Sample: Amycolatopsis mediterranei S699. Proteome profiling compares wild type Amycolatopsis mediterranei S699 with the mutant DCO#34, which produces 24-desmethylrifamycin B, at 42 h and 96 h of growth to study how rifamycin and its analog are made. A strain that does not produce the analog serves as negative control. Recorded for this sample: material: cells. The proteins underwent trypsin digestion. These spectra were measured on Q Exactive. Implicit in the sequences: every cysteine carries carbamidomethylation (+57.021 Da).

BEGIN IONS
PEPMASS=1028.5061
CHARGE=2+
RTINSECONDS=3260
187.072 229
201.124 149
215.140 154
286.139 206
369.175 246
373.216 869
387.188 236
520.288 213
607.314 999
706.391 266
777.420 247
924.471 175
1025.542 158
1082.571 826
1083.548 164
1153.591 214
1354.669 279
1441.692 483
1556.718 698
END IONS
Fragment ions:
- y3, 373.22
- y4, 520.29
- y5, 607.31
- y6, 706.39
- y7, 777.42
- y9, 1025.54
- y10, 1082.57
- y11, 1153.59
- y13, 1354.67
- y14, 1441.69
- y15, 1556.72
- b2, 187.07
- b3, 286.14
- b4, 387.19
- b4-H2O, 369.18
- int VT, 201.12
- int TL, 215.14
Peptide matches: {"GEVTLDSSNAGTFAVSFPTR": "firm"}
Precursor mass error: +3.3 ppm
Share of listed intensity explained: 95%
Bond coverage: 14 of 19